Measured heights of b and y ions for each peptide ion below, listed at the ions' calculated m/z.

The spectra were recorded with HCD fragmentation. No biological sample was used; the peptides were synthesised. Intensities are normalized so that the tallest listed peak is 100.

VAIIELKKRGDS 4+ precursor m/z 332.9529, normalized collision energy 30
106.050: 3% y1
171.113: 7% b2
268.496: 1% y7+++
284.197: 3% b3
345.698: 11% y6++
402.240: 41% y7++
434.199: 8% y4
466.762: 37% y8++
523.304: 100% y9++
562.294: 34% y5
579.846: 12% y10++
690.389: 28% y6
803.473: 34% y7
932.516: 17% y8

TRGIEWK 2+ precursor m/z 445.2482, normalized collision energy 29
147.113: 27% y1
258.156: 3% b2
315.178: 3% b3
333.192: 35% y2
372.195: 2% b6++
428.262: 9% b4
462.235: 1% y3
557.304: 100% b5
575.319: 1% y4
632.340: 4% y5
743.383: 24% b6

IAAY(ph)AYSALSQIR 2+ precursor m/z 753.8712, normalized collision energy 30
175.119: 14% y1
185.128: 41% b2
256.166: 22% b3
288.203: 10% y2
416.262: 10% y3
499.195: 24% b4
503.294: 41% y4
570.232: 10% b5
616.378: 38% y5
661.811: 9% y11++
687.415: 44% y6
774.447: 100% y7
937.510: 82% y8
1008.547: 81% y9
1251.577: 38% y10
1322.614: 31% y11
1393.651: 4% y12

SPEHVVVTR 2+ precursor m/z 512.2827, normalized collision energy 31
175.119: 59% y1
185.092: 25% b2
276.167: 14% y2
314.135: 16% b3
355.719: 100% y6++
375.235: 16% y3
420.240: 37% y7++
425.227: 8% b8++
451.194: 22% b4
468.767: 88% y8++
474.303: 80% y4
550.262: 25% b5
573.372: 92% y5
649.330: 8% b6
839.473: 49% y7

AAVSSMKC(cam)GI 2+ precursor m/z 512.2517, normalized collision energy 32
132.102: 18% y1
143.081: 44% b2
189.123: 6% y2
242.150: 31% b3
329.182: 6% b4
349.154: 21% y3
477.249: 45% y4
608.289: 27% y5
695.321: 49% y6
782.354: 100% y7
881.422: 23% y8
892.402: 8% b9

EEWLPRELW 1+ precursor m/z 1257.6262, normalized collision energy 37
259.092: 100% b2
445.172: 59% b3
700.378: 76% y5
811.410: 22% b6
813.462: 50% y6
940.452: 30% b7
999.541: 71% y7
1053.536: 17% b8
1128.584: 25% y8

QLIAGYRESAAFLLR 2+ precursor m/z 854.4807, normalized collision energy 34
175.119: 100% y1
242.150: 67% b2
288.203: 14% y2
355.234: 29% b3
401.287: 6% y3
580.807: 7% b11++
613.338: 5% y10++
654.341: 5% b12++
733.909: 7% y13++
777.462: 25% y7
906.504: 24% y8
1089.569: 5% b10
1160.606: 16% b11
1307.674: 23% b12
1420.758: 17% b13
1533.842: 18% b14